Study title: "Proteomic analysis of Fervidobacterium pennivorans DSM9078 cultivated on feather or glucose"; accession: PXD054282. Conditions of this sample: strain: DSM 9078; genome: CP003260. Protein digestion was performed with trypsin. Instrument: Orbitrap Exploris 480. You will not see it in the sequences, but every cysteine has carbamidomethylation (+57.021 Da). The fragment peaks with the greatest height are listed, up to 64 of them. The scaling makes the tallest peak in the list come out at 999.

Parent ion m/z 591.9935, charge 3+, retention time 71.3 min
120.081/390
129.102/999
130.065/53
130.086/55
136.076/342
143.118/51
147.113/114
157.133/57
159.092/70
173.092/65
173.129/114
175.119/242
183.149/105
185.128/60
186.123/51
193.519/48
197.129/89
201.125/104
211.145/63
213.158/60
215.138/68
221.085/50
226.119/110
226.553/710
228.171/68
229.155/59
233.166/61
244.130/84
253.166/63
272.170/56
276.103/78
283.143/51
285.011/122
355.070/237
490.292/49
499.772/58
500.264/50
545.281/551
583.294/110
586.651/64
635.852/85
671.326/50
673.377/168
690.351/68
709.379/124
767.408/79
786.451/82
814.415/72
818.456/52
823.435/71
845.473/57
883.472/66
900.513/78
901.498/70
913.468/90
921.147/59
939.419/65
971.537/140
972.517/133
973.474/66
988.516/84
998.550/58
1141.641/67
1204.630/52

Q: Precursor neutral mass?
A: Taking the proton mass 1.00728 off the m/z and then multiplying by 3 gives 1772.959 Da.

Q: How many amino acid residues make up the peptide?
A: The peptide is 15 residues long.

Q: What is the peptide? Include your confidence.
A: KDIFEGIANIKPSWR
Confidence: almost certain

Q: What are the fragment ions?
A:
m/z 120.081: Imm-F
m/z 159.092: Imm-W
m/z 175.119: y1
m/z 226.119: b2-H2O
m/z 244.130: b2
m/z 545.281: y4
m/z 635.852: y11²⁺
m/z 673.377: y5
m/z 690.351: b6
m/z 709.379: y12²⁺
m/z 786.451: y6
m/z 823.435: y14²⁺
m/z 883.472: y7-NH3
m/z 900.513: y7
m/z 971.537: y8
m/z 988.516: b9
m/z 1141.641: y10

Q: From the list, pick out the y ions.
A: y1, y4, y5, y6, y7, y8, y10, y11, y12 and y14.